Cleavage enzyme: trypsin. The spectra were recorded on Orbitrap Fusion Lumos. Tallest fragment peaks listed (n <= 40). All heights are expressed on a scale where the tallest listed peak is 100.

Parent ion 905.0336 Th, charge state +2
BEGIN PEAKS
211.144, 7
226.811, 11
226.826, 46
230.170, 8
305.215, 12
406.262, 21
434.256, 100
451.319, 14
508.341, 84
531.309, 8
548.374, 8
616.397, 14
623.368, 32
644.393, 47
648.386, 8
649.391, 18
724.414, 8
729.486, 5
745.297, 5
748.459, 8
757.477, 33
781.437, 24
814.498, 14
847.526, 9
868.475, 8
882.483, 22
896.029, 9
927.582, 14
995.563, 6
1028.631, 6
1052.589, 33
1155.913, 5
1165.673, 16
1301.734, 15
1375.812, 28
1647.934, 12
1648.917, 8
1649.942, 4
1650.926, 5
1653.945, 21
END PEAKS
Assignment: [TMTpro]-EPIIGLTGTN[Deamidated]GK[TMTpro], 0.99
PTMs: a TMTpro tag on the N-terminus, deamidation on N10 and a TMTpro tag on K12 | Calculated monoisotopic mass: 1808.0541 Da | Share of listed intensity explained: 76% | Bond coverage: 11 of 11 | Protein: UDP-N-acetylmuramoylalanine--D-glutamate ligase (murD, Q6MIF8) | Position in protein: 113-124 | Protein's organism: Bdellovibrio bacteriovorus | Precursor neutral mass: 1808.053 Da | Residues the ladder does not order: none
Peak assignments:
  451.319 y1
  508.341 y2
  623.368 y3
  724.414 y4
  781.437 y5
  882.483 y6
  995.563 y7
  1052.589 y8
  1165.673 y9
  1375.812 y11
  434.256 b1
  531.309 b2
  644.393 b3
  757.477 b4
  814.498 b5
  927.582 b6
  1028.631 b7
  1301.734 b10
  406.262 a1
  616.397 a3
  729.486 a4
  896.029 precursor-H2O++
  211.144 int(PI)
  305.215 intact tag